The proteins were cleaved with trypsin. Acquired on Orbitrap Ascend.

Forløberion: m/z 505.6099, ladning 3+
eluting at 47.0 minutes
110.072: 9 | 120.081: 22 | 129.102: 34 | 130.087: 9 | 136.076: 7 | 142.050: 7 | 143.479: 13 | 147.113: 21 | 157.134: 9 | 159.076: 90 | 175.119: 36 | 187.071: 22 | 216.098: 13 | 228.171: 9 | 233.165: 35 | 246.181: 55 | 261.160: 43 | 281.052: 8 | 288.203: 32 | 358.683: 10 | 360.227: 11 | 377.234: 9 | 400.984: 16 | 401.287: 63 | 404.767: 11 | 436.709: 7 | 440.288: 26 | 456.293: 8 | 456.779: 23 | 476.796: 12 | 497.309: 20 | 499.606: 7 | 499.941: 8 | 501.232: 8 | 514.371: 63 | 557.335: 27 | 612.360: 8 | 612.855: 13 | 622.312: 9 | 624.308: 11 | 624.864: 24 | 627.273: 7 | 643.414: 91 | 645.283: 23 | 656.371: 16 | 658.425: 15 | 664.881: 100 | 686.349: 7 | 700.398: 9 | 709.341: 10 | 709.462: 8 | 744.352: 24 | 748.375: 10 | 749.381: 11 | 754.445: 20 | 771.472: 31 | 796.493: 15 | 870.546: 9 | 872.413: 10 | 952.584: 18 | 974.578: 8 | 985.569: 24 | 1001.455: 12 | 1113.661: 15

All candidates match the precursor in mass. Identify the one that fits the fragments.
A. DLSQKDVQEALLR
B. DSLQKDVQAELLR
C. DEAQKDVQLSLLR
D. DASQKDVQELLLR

Best fit: D
Per candidate, the matched b and y ions number 4 for A, 4 for B, 4 for C and 19 for D.

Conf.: 0.99
Fragment assignments: y1 (175.119), y2 (288.203), y3 (401.287), y4 (514.371), y5 (643.414), y6 (771.472), y7 (870.546), y8 (985.569), y9 (1113.661), y9^2 (557.335), y11^2 (664.881), y12^2 (700.398), b2 (187.071), b6 (645.283), b7 (744.352), b8 (872.413), b8^2 (436.709), b9 (1001.455), b9^2 (501.232), y6-17 (754.445), y6-18^2 (377.234), y10-18^2 (612.360), y10-17^2 (612.855), y11-17^2 (656.371), b6-18 (627.273), a2 (159.076), p-18^3 (499.606), p-17^3 (499.941), SQ internal (216.098)